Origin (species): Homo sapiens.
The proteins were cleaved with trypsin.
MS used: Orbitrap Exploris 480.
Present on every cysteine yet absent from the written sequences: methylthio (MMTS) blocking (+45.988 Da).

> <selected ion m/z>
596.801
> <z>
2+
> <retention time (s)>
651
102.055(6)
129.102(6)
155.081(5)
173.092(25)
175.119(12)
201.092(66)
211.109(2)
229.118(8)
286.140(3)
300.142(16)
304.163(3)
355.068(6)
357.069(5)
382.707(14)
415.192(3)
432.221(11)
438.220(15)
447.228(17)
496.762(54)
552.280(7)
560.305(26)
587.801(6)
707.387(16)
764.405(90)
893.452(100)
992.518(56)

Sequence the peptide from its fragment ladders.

The precursor ion (m/z 596.801, charge 2+) has a neutral mass of 1191.587 Da.

The y series is read from the C-terminus and starts from water plus a proton (19.018):
y1 175.119: +156.101 = R
y2 304.163: +129.044 = E
y3 432.221: +128.058 = Q
y5 707.387: +275.166 = a gap (could be F + K, in either order)
y6 764.405: +57.018 = G
y7 893.452: +129.047 = E
y8 992.518: +99.066 = V
Step from the last y ion to MH+: 200.08 = a gap (could be A + E, in either order)

These steps get as far as [200.08]VEG[275.166]QER, leaving the gaps open.

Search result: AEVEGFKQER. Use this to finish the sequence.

AE weighs 200.080, for the gap of 200.08.
FK weighs 275.163, for the gap of 275.166.
The peptide's calculated mass is 1191.588 Da.

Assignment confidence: 99%
Interpreted peaks:
- Imm-E, 102.055
- a2+, 173.092
- y1+, 175.119
- int(EV-H2O), 211.109
- int(EV), 229.118
- int(VEG), 286.140
- y2+, 304.163
- y6++, 382.707
- y3-NH3+, 415.192
- y3+, 432.221
- y7-H2O++, 438.220
- y7++, 447.228
- y8++, 496.762
- y9-H2O++, 552.280
- precursor-H2O++, 587.801
- y5+, 707.387
- y6+, 764.405
- y7+, 893.452
- y8+, 992.518